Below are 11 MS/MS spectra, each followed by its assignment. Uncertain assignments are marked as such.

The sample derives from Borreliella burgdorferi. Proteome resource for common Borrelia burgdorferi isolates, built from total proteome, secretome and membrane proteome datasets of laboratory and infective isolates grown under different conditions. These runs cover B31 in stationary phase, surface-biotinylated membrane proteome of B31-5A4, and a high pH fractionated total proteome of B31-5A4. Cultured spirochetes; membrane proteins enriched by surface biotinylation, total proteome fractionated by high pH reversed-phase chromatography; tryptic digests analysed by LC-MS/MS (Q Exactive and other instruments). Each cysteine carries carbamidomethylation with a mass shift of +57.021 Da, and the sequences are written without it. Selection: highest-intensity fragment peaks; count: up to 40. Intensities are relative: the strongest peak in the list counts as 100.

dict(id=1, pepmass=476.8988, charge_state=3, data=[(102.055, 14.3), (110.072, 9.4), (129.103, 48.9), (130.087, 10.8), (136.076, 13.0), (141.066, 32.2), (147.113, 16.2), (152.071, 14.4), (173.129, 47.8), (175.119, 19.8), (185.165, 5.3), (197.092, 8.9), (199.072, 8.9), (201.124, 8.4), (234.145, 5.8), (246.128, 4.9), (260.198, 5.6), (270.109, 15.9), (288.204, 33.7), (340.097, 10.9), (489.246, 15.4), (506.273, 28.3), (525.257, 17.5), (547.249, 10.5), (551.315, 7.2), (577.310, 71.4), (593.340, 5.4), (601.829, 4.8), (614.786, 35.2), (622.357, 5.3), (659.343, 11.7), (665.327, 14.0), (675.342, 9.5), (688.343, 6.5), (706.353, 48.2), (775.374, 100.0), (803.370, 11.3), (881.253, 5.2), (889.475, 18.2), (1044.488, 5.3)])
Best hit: unidentified

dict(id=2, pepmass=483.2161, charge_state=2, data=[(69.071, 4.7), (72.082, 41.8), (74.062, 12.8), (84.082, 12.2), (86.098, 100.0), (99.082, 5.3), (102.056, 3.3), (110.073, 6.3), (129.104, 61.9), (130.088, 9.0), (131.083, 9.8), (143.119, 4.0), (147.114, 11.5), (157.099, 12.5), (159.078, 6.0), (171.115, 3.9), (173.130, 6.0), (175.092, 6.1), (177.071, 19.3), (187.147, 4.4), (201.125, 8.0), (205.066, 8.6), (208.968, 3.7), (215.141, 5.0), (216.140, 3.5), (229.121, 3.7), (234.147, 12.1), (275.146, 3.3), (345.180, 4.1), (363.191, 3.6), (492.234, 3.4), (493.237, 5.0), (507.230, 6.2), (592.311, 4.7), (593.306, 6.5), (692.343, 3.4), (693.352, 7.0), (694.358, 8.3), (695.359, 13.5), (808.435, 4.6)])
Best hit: KY[Phospho]VEESK via the M+3 peak [0.99]
Modifications: phosphorylation on Y2
Chemical formula: C39H64N9O17P
Explained intensity: 36%
Fragment annotation:
| m/z | ion |
|---|---|
| 72.082 | imm(V) |
| 84.082 | imm(K-NH3) |
| 102.056 | imm(E) |
| 129.104 | y1-H2O+ |
| 130.088 | y1-NH3+ |
| 147.114 | y1+ |
| 216.140 | y2-H2O+ |
| 234.147 | y2+ |
| 345.180 | y3-H2O+ |
| 363.191 | y3+ |
| 492.234 | y4+ |

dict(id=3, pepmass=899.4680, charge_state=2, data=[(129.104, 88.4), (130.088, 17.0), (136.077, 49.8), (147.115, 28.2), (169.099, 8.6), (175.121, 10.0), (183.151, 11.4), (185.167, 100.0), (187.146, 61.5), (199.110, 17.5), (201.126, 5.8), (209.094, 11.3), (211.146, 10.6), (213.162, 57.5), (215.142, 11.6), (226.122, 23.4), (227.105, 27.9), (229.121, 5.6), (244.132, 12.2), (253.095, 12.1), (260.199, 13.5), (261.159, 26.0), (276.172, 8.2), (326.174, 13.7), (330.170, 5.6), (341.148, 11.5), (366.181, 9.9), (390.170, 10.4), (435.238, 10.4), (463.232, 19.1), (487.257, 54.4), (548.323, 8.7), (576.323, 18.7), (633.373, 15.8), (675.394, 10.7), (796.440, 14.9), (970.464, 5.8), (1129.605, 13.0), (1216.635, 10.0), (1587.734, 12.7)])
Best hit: no reliable match

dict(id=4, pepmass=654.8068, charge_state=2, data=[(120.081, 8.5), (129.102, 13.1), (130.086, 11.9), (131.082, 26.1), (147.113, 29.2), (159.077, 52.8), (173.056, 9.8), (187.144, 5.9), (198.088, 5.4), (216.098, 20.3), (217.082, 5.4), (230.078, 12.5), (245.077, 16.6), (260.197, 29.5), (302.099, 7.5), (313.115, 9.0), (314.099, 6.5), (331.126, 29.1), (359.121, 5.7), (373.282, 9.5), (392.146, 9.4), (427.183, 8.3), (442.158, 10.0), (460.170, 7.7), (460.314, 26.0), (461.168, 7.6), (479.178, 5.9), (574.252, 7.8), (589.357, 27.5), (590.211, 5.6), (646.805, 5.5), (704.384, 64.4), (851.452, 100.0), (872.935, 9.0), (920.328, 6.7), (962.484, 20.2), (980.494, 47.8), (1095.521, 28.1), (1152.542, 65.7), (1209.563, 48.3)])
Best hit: LY[Phospho]TFDELSKL [0.70] / LYT[Phospho]FDELSKL [0.30]
The fragments leave the site open.
Fragment annotation (first sequence):
| m/z | ion |
|---|---|
| 120.081 | imm(F) |
| 260.197 | y2+ |
| 392.146 | FDE internal |
| 460.314 | y4+ |
| 589.357 | y5+ |
| 704.384 | y6+ |
| 851.452 | y7+ |

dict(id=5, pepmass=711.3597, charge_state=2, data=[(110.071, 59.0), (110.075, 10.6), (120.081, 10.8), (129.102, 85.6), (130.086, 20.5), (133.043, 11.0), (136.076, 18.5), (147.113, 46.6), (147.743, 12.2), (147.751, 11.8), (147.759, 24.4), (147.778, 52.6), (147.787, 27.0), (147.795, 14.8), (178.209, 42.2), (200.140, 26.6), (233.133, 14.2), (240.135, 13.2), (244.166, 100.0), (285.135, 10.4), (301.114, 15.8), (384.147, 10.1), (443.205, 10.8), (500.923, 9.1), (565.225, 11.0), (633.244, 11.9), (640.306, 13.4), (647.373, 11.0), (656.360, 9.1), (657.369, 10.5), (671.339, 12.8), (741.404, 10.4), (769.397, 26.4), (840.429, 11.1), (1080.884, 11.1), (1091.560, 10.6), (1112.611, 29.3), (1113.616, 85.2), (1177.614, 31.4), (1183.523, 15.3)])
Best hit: unassigned

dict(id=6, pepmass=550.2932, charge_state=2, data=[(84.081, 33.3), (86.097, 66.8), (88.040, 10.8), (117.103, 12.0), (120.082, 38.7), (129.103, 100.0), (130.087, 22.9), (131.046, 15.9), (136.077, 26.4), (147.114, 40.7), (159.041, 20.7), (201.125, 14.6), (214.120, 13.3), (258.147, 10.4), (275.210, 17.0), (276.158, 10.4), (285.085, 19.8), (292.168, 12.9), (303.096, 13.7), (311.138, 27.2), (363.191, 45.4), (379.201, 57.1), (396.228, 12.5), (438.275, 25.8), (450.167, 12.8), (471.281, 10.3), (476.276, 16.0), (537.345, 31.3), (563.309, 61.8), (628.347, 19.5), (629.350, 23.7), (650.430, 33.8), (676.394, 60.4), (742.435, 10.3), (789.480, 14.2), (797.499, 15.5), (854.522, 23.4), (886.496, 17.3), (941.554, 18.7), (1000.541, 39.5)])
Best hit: KKIS[Phospho]SLSEK [0.90] / KKISS[Phospho]LSEK [0.05]
The fragments leave the site open.
Modifications: phosphorylation on S4
Chemical formula: C44H83N12O18P
Error: +3.0 ppm
Explained intensity: 38%
Fragment annotation (first sequence):
| m/z | ion |
|---|---|
| 84.081 | imm(K-NH3) |
| 86.097 | imm(L/I) |
| 129.103 | y1-H2O+ |
| 130.087 | y1-NH3+ |
| 147.114 | y1+ |
| 258.147 | y2-H2O+ |
| 276.158 | y2+ |
| 363.191 | y3+ |
| 476.276 | y4+ |
| 563.309 | y5+ |

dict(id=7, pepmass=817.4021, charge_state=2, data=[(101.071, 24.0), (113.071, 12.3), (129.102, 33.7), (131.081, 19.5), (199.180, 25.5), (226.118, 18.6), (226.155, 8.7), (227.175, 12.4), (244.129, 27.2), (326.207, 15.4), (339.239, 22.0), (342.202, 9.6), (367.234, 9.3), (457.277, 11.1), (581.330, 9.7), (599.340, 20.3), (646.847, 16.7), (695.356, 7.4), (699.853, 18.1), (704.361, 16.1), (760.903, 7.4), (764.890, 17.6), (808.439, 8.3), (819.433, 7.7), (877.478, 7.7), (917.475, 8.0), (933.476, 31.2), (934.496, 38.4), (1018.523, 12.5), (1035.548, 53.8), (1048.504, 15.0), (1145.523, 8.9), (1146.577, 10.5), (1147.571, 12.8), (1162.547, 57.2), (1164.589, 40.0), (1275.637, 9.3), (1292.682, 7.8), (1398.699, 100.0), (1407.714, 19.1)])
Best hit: unknown

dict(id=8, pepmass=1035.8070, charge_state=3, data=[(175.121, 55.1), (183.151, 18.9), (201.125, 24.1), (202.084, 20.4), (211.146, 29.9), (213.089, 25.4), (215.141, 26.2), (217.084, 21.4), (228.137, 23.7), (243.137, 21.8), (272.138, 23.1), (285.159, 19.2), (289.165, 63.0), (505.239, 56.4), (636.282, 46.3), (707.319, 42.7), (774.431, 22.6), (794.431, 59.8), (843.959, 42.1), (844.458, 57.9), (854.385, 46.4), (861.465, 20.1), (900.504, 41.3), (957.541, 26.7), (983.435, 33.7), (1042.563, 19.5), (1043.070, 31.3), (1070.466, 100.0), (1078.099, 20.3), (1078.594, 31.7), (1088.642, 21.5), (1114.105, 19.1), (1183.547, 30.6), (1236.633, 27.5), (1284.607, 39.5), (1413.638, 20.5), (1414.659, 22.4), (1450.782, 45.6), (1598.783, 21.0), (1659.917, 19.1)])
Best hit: not identified

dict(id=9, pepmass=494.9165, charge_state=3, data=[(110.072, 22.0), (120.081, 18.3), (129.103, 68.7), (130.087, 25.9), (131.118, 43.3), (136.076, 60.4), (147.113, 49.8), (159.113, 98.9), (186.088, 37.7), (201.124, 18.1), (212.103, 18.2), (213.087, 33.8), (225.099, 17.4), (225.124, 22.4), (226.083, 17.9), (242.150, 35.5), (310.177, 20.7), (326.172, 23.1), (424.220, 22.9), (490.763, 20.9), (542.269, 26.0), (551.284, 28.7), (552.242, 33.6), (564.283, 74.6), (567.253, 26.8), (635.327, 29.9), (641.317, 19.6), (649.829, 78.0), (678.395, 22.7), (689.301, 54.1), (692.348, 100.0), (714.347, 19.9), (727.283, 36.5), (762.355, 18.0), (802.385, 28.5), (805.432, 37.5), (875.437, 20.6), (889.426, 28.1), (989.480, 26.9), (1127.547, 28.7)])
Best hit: unidentified

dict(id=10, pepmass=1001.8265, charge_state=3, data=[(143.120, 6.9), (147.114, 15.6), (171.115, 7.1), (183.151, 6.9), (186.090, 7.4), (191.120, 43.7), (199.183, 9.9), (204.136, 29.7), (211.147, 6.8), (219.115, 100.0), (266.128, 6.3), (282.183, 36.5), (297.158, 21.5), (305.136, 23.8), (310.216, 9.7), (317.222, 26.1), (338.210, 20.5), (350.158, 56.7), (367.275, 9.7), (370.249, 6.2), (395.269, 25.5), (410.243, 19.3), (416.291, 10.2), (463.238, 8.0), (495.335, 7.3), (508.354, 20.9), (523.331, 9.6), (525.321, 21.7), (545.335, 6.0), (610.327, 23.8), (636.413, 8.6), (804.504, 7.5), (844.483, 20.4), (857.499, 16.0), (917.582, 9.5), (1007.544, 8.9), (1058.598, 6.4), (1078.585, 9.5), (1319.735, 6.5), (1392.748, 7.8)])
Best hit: not identified

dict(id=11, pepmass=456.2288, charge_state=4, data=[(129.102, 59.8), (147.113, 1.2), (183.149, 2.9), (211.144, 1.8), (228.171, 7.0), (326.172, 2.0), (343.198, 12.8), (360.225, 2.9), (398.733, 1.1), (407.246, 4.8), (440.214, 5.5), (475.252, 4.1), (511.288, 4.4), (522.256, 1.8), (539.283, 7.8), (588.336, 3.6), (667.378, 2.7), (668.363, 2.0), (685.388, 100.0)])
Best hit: no reliable match